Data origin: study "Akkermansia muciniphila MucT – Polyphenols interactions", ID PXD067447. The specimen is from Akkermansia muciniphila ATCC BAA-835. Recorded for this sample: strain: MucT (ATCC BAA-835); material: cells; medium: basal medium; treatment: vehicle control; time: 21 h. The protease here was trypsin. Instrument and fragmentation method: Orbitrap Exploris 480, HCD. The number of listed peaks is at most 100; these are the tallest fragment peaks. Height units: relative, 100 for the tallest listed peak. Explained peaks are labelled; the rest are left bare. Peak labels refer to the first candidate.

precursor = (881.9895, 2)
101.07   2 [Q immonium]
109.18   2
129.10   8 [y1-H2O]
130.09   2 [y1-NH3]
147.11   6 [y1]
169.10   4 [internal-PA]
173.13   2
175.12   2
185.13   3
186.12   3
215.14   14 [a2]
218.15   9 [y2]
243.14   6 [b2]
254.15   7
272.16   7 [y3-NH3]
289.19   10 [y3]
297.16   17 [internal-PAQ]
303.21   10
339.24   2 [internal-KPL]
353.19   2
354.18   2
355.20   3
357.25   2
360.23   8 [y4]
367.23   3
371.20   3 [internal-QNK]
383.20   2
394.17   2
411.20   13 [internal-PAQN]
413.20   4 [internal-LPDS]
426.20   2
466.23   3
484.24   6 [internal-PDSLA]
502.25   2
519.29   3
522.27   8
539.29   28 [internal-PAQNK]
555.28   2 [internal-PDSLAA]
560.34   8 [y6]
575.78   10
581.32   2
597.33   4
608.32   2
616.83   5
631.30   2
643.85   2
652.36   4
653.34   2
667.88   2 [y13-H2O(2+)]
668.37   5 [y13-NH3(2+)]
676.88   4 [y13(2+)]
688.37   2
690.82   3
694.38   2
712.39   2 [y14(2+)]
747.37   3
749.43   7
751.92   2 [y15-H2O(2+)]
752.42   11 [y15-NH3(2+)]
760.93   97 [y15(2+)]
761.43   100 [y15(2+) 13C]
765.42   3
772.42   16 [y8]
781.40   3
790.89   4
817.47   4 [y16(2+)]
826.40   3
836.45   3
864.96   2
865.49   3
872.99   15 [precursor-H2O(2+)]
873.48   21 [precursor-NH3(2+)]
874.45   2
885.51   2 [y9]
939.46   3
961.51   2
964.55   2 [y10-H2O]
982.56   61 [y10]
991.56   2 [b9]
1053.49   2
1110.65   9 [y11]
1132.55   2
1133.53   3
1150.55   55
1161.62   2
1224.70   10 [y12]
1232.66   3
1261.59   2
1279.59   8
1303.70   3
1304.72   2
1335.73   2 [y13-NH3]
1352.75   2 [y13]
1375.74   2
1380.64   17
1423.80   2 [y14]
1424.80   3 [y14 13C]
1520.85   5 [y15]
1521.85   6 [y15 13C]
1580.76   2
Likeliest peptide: EIPAQNKPLPDSLAAAK
Posterior probability: 99%
Competing matches: none close
Molecular formula: C78H131N21O25; Theoretical neutral mass: 1761.9625 Da; Mass error: +1.1 ppm; Intensity explained: 69%; Bond coverage: 14 of 16; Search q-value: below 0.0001; From protein: ATPase associated with various cellular activities AAA_3 (Amuc_1170, B2URB0); Taxon: Akkermansia muciniphila; Precursor neutral mass: 1761.964 Da
Further peaks fit a co-eluting peptide: IASITEPNGTFDTDKR [z=2] - 175.12: y1, 185.13: b2, 303.21: y2, 519.29: y4, 1053.49: y9, 1150.55: y10, 1279.59: y11, 1380.64: y12, 1580.76: y14